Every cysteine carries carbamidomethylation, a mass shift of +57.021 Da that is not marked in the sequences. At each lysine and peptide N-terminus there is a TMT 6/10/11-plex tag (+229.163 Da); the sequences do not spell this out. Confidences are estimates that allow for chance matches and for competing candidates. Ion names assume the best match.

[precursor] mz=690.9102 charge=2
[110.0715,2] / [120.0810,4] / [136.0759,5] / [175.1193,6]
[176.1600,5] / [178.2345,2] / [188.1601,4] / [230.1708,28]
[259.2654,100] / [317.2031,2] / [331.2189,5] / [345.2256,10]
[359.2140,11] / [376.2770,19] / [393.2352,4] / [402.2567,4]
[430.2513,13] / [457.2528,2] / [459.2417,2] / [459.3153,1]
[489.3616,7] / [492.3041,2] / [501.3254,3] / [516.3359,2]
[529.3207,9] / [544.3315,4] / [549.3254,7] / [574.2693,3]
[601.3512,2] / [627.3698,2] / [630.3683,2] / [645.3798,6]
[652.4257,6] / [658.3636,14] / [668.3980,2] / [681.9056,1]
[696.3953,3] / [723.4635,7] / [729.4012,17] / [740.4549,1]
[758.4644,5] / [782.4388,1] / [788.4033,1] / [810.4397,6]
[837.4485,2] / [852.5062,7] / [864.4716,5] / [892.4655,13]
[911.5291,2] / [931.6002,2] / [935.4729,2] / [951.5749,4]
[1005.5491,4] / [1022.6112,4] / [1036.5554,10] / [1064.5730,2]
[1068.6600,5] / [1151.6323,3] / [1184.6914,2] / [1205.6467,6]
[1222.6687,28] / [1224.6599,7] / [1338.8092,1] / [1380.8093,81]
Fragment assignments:
376.2770 → y1
489.3616 → y2
652.4257 → y3
723.4635 → y4
852.5062 → y5
951.5749 → y6
1022.6112 → y7
359.2140 → b1
430.2513 → b2
529.3207 → b3
658.3636 → b4
729.4012 → b5
892.4655 → b6
1005.5491 → b7
331.2189 → a1
402.2567 → a2
501.3254 → a3
630.3683 → a4
864.4716 → a6
681.9056 → prec-H2O^2
136.0759 → imm(Y)
230.1708 → whole tag
Candidates, best first:
  EAVEAYIK, high
Formula: C58[13C]8H107N11[15N]2O18
Monoisotopic mass: 1379.8066 Da
Explained intensity: 35%
Backbone bonds with an ion: 7 of 7
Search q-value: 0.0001
Neutral mass: 1379.806 Da
Likely co-fragmented peptide: SNITIYDVAR (2+), giving y1 175.1193, y3 345.2256, b3 544.3315, b4 645.3798, b5 758.4644, y7 837.4485, b7 1036.5554, y9 1064.5730

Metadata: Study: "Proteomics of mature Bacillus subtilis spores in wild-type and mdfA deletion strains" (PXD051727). Organism of origin: Bacillus subtilis PY79. Recorded for this sample: strain: PY79; material: mature spores; extract: high pH reversed-phase peptide fraction; fraction: 3. Digestion was done with trypsin. The measurements were made on Orbitrap Fusion.